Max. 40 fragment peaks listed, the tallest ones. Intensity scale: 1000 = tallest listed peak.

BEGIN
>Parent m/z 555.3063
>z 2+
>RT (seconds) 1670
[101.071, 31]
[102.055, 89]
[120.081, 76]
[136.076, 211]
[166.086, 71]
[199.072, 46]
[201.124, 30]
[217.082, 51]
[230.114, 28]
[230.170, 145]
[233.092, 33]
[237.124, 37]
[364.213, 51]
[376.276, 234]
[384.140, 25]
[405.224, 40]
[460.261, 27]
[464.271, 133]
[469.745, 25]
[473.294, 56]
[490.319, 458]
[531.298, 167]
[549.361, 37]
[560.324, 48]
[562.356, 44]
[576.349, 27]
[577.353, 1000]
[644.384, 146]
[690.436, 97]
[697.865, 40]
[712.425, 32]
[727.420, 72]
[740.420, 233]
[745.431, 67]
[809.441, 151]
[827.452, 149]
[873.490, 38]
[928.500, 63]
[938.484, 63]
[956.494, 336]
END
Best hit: [TMT6plex]-TEALTQAF
Estimated confidence: 0.85
Lower-ranked matches: something unlisted, probability 0.15
Mods: a TMT 6/10/11-plex tag on the N-terminus
Error: +1.2 ppm
Share of listed intensity explained: 21%
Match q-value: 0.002
Measured neutral mass: 1108.598 Da
Order not shown by the fragments: T1-E2
Annotation: 101.071 is imm Q, 102.055 is imm E, 120.081 is imm F, 166.086 is y1, 230.170 is tag ion, 237.124 is y2, 460.261 is b2, 531.298 is b3, 644.384 is b4, 727.420 is b5-H2O, 745.431 is b5, 873.490 is b6

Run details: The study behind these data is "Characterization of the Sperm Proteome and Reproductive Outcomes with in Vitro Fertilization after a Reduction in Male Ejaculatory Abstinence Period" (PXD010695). Source organism: Homo sapiens. Conditions of this sample: material: sperm from semen; clinical group: normal. The sample was digested using trypsin. Which instrument and fragmentation? Orbitrap Fusion and HCD.